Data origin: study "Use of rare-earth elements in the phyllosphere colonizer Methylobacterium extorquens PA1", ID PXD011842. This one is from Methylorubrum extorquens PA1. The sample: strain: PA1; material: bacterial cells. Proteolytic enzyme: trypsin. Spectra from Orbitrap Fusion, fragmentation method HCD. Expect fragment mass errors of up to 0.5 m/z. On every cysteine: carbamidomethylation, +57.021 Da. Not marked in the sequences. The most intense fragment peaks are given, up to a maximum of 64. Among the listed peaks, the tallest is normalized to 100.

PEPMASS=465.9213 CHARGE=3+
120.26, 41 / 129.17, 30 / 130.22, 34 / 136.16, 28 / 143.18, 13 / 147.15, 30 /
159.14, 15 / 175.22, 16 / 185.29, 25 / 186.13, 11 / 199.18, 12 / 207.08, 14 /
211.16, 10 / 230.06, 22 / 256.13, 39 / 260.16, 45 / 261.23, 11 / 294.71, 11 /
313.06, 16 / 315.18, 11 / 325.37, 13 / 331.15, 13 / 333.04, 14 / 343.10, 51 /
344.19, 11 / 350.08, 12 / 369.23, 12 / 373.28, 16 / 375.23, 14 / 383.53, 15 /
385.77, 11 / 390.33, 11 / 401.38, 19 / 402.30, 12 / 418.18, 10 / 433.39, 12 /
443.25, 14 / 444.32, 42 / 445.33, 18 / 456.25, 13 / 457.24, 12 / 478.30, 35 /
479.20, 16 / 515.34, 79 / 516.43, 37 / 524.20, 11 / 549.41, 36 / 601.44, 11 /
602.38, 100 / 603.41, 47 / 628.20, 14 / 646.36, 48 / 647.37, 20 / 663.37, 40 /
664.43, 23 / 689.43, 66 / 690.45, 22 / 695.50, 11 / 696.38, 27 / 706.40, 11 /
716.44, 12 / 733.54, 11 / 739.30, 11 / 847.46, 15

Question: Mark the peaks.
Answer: 147.15 is y1 +K; 260.16 is y2 +I; 373.28 is y3 +L; 444.32 is y4 +A; 515.34 is y5 +A; 602.38 is y6 +S; 733.54 is y7 +M; 847.46 is y8 +N; 331.15 is b3 +KAM; 478.30 is b4 +F; 549.41 is b5 +A; 663.37 is b6 +N; 129.17 is y1-H2O; 716.44 is y7-NH3; 120.26 is immonium F; 603.41 is y6 isotope; 664.43 is b6 isotope

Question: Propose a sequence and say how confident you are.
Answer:
  KAMFANMSAALIK, 99%

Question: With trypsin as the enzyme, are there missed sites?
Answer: Yes, 1; the enzyme did not cut after K1.

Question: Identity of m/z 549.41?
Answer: The m/z 549.41 peak is b5, meaning the first 5 residues (KAMFA), charge 1+.

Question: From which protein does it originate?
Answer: Large ribosomal subunit protein bL17 (rplQ, A9W4R4), residues 18 to 30.

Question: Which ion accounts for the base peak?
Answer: m/z: 602.38 | Ion: y6 | Description: the last 6 residues (SAALIK), charge 1+